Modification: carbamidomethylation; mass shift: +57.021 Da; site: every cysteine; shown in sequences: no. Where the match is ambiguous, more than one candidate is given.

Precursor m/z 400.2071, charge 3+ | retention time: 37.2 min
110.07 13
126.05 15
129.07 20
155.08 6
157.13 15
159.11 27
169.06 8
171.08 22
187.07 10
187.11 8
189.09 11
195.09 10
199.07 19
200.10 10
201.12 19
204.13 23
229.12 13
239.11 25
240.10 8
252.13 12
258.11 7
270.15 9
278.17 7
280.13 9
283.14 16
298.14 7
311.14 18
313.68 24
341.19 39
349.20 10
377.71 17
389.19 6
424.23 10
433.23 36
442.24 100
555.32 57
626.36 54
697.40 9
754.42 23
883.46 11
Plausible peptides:
#1 ESVEGAAITHGK: near certain
Formula: C50H83N15O19
Monoisotopic mass: 1197.5990 Da
Precursor mass error: +0.4 ppm
Share of listed intensity explained: 80%
Bond coverage: 8 of 11
Protein: DUF1858 domain-containing protein (GQ588_11425, A0A857DKF1)
Measured neutral mass: 1197.599 Da
Order taken from the database: E1-V3, G11-K12
Peak identities: 204.13: y2, 341.19: y3, 442.24: y4, 555.32: y5, 278.17: y5++, 626.36: y6, 313.68: y6++, 697.40: y7, 349.20: y7++, 754.42: y8, 377.71: y8++, 883.46: y9, 187.11: y2-NH3, 424.23: y4-H2O, 433.23: y9-H2O++, 199.07: b2-H2O, 298.14: b3-H2O, 189.09: a2, 129.07: GA internal, 169.06: EG-H2O internal, 187.07: EG internal, 195.09: HG internal, 200.10: GAA internal, 201.12: VE-CO internal, 229.12: VE internal, 239.11: TH internal, 240.10: EGA-H2O internal, 258.11: EGA internal, 110.07: H immonium

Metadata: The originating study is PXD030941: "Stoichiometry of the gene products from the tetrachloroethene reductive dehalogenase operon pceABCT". The sample under study is from Dehalobacter restrictus. Peptides were generated by digestion with trypsin. Run on Orbitrap Exploris 480, fragmented with HCD.